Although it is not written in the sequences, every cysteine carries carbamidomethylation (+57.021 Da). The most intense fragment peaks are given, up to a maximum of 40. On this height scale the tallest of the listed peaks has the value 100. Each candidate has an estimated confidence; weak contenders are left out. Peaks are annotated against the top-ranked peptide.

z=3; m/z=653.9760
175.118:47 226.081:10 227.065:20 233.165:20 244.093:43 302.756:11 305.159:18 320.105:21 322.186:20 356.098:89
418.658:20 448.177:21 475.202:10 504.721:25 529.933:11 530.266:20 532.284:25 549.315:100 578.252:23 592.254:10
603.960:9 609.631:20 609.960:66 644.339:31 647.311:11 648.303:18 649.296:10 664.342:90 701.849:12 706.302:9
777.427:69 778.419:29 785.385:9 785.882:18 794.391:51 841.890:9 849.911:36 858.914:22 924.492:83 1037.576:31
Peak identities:
549.315: y4
664.342: y5
924.492: y7
777.427: y6
794.391: y13 2+
175.118: y1
244.093: b2
849.911: y14-H2O 2+
1037.576: y8
532.284: y4-NH3
858.914: y14 2+
530.266: y13 3+ isotope
227.065: b2-NH3
322.186: y2
785.882: y13-NH3 2+
305.159: y2-NH3
648.303: p-NH3 3+
701.849: y11 2+
529.933: y13 3+
647.311: y5-NH3
226.081: b2-H2O
785.385: y13-H2O 2+
Peptide matches:
* DQEGQDVLLFIDNIFR plus a calcium ion in place of two protons (+37.947 Da), site not determined	90%
Neutral mass: 1958.906 Da

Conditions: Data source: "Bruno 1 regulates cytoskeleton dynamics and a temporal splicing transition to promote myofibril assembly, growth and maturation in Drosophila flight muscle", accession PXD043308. Species: Drosophila melanogaster. Proteins were proteolysed with trypsin. Spectra from Q Exactive HF, fragmentation method HCD.